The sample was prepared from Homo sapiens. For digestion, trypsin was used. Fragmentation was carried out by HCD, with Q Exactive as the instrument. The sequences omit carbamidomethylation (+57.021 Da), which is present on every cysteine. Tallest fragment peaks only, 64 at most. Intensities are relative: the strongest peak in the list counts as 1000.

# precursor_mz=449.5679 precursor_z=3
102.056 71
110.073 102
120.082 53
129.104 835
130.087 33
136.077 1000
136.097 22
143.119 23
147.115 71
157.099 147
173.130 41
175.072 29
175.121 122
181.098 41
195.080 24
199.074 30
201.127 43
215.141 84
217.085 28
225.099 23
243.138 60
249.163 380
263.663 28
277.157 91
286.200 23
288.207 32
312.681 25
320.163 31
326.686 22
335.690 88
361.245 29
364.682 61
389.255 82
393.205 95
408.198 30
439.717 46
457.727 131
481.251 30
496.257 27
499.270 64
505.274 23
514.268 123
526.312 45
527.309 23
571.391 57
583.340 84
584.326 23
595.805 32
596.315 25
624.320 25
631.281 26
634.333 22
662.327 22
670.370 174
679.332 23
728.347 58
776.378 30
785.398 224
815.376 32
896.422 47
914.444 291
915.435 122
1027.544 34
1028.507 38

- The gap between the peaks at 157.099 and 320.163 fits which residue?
  Subtraction gives 163.064, which matches the residue mass of tyrosine (Y) (163.063).

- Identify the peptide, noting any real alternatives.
    GVYLEDSGHTLR - 0.99

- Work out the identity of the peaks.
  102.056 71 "E immonium"
110.073 102 "H immonium"
120.082 53 "none"
129.104 835 "a2"
130.087 33 "none"
136.077 1000 "Y immonium"
136.097 22 "none"
143.119 23 "none"
147.115 71 "none"
157.099 147 "b2"
173.130 41 "none"
175.072 29 "none"
175.121 122 "y1"
181.098 41 "none"
195.080 24 "none"
199.074 30 "none"
201.127 43 "none"
215.141 84 "int(TL)"
217.085 28 "none"
225.099 23 "none"
243.138 60 "int(LE)"
249.163 380 "int(YL-28)"
263.663 28 "y4^2"
277.157 91 "int(YL)"
286.200 23 "none"
288.207 32 "y2"
312.681 25 "none"
320.163 31 "b3"
326.686 22 "y6-18^2"
335.690 88 "y6^2"
361.245 29 "none"
364.682 61 "none"
389.255 82 "y3"
393.205 95 "y7^2"
408.198 30 "none"
439.717 46 "none"
457.727 131 "y8^2"
481.251 30 "none"
496.257 27 "none"
499.270 64 "none"
505.274 23 "int(VYLE)"
514.268 123 "y9^2"
526.312 45 "y4"
527.309 23 "none"
571.391 57 "none"
583.340 84 "y5"
584.326 23 "none"
595.805 32 "y10^2"
596.315 25 "none"
624.320 25 "none"
631.281 26 "none"
634.333 22 "none"
662.327 22 "none"
670.370 174 "y6"
679.332 23 "none"
728.347 58 "none"
776.378 30 "none"
785.398 224 "y7"
815.376 32 "none"
896.422 47 "y8-18"
914.444 291 "y8"
915.435 122 "none"
1027.544 34 "y9"
1028.507 38 "none"

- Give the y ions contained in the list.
  y1, y2, y3, y4, y5, y6, y7, y8, y9 and y10.

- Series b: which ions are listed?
  b2 and b3.